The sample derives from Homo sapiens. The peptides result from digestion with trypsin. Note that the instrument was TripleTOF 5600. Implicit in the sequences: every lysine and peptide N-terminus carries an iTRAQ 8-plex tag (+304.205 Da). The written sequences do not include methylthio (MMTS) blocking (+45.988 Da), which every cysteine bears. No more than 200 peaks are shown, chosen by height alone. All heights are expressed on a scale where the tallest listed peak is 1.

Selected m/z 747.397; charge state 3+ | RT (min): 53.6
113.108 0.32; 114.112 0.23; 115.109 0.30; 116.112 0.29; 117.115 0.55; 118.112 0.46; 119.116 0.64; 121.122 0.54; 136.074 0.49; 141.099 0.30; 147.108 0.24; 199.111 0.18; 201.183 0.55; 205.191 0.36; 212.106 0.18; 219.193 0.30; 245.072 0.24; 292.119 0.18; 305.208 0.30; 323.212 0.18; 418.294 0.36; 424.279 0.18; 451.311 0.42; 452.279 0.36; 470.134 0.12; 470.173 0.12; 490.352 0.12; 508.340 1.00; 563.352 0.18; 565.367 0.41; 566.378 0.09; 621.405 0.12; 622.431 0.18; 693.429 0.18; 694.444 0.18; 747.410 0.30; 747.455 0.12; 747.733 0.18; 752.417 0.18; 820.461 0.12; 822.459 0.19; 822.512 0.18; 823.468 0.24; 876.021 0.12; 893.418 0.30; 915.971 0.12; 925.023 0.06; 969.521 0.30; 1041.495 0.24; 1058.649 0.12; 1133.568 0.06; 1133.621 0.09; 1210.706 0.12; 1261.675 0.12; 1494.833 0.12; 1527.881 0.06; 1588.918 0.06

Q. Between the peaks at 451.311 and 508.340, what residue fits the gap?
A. A residue mass of 57.021, that of glycine (G), matches the observed gap of 57.029.

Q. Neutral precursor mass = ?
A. Subtract 1.00728 from the m/z and multiply the result by 3: 2239.169 Da.

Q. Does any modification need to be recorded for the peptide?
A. No, nothing to report.

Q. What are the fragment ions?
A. [(451.311, "y1 +K"), (508.340, "y2 +G"), (452.279, "b1 +F"), (565.367, "b2 +L"), (693.429, "b3 +Q"), (822.459, "b4 +E"), (969.521, "b5 +F"), (424.279, "a1"), (136.074, "Imm-Y"), (113.108, "reporter"), (114.112, "reporter"), (115.109, "reporter"), (116.112, "reporter"), (117.115, "reporter"), (118.112, "reporter"), (119.116, "reporter"), (121.122, "reporter")]

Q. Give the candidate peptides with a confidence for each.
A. FLQEFYQDDELGK
Estimated confidence: 0.99

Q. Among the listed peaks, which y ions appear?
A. y1 and y2.

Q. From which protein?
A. DNA replication licensing factor MCM7 (MCM7, P33993), residues 16 to 28.

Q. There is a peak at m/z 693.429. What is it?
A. The ion at m/z 693.429 is b3, corresponding to the first 3 residues (FLQ), charge 1+.

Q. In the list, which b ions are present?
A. b1, b2, b3, b4 and b5.